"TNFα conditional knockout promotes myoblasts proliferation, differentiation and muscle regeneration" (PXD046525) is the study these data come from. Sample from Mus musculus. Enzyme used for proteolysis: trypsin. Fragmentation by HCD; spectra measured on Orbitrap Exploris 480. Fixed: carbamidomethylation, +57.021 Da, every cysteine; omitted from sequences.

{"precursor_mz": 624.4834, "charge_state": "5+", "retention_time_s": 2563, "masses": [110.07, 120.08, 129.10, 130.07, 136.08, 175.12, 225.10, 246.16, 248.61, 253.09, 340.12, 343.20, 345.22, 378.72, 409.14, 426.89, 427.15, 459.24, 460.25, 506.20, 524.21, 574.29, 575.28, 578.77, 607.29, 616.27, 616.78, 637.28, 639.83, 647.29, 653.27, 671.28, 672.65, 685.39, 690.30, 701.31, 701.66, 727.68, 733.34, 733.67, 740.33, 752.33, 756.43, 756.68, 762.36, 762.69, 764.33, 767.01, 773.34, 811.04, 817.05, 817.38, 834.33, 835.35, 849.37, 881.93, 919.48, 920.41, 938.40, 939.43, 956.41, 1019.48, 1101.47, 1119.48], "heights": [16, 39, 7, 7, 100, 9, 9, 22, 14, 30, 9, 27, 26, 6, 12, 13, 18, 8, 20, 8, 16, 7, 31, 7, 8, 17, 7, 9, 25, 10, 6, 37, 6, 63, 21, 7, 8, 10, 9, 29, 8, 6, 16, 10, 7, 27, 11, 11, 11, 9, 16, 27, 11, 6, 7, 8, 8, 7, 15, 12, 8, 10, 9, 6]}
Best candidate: DHSSPFYSPSHNGLLADHHESLDN(deam)DVAR
Certainty: 98%
PTMs: deamidation on N24; Calculated mass: 3117.3813 Da; Precursor error: -0.2 ppm; Share of listed intensity explained: 50%; Protein: PALM2-AKAP2 fusion protein (Pakap, O54931); Order not shown by the fragments: D1-H2, P9-N12, G13-L15, A16-D17, E20-L22
Peaks accounted for: immonium H (110.07), immonium F (120.08), immonium Y (136.08), y1 (175.12), a2 (225.10), y2 (246.16), b2 (253.09), b3 (340.12), y3 (345.22), b4-H2O (409.14), b4 (427.15), y4 (460.25), b5-H2O (506.20), b5 (524.21), y5 (575.28), y10^2+ (578.77), y11^2+ (647.29), b6-H2O (653.27), b6 (671.28), y6 (690.30), y20^3+ (733.34), y13^2+ (740.33), y21^3+ (762.36), b7 (834.33), y16^2+ (881.93), y9 (1019.48)